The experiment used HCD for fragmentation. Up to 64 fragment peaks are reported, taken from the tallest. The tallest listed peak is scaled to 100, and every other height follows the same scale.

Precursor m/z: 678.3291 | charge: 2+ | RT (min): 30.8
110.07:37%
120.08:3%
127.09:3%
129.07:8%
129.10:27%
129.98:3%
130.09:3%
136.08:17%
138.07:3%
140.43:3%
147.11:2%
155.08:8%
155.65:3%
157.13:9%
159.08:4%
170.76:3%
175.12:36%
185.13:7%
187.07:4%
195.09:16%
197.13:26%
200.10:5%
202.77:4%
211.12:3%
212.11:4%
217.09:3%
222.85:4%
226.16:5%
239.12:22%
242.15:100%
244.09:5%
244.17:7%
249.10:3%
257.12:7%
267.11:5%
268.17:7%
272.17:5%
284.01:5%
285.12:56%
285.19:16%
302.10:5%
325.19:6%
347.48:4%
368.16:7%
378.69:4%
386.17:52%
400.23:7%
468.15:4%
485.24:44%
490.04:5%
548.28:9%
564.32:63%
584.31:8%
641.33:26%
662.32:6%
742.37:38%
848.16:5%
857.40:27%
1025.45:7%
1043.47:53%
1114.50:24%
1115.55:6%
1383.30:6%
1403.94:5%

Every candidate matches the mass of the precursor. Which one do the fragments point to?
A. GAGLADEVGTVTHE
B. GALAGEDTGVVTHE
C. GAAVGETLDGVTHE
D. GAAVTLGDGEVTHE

GALAGEDTGVVTHE, labeled B.

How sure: high
Fragment annotation:
m/z 110.07: imm. H
m/z 129.07: b2
m/z 157.13: AL-CO internal
m/z 159.08: TG internal
m/z 185.13: AL internal
m/z 187.07: GE internal
m/z 211.12: TH-CO internal
m/z 217.09: DT internal
m/z 239.12: TH internal
m/z 242.15: b3
m/z 267.11: y2-H2O
m/z 285.12: y2
m/z 302.10: GED internal
m/z 368.16: y3-H2O
m/z 386.17: y3
m/z 485.24: y4
m/z 584.31: y5
m/z 641.33: y6
m/z 742.37: y7
m/z 857.40: y8
m/z 1025.45: y10-H2O
m/z 1043.47: y10
m/z 1114.50: y11